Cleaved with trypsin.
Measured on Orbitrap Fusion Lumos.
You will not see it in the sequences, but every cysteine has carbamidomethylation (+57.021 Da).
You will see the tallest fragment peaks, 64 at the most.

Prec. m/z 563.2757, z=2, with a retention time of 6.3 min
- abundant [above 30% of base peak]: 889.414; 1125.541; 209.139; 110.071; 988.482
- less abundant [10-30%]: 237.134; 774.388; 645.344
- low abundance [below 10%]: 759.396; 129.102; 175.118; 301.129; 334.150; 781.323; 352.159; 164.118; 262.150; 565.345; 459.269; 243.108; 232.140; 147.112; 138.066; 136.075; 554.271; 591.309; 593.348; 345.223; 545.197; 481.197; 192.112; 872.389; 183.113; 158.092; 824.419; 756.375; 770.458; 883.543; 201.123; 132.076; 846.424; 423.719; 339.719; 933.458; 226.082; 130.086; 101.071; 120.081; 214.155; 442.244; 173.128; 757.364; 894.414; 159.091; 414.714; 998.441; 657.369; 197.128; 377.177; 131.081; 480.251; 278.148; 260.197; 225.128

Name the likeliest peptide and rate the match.
HVDEWNIGR
How sure: confident

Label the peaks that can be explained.
- imm(H), 110.07
- y1-NH3, 158.09
- imm(W), 159.09
- y1, 175.12
- a2, 209.14
- y2, 232.14
- b2, 237.13
- internal-WN, 301.13
- y3, 345.22
- b3, 352.16
- y4-NH3, 442.24
- y4, 459.27
- internal-DEWN, 545.20
- precursor-H2O^2, 554.27
- y5, 645.34
- y6-H2O, 756.38
- y6-NH3, 757.36
- y6, 774.39
- b6, 781.32
- y7-NH3, 872.39
- y7, 889.41
- b7, 894.41
- y8, 988.48
- precursor, 1125.54

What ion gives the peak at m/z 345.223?
m/z 345.223 represents y3, namely the last 3 residues (IGR), charge 1+.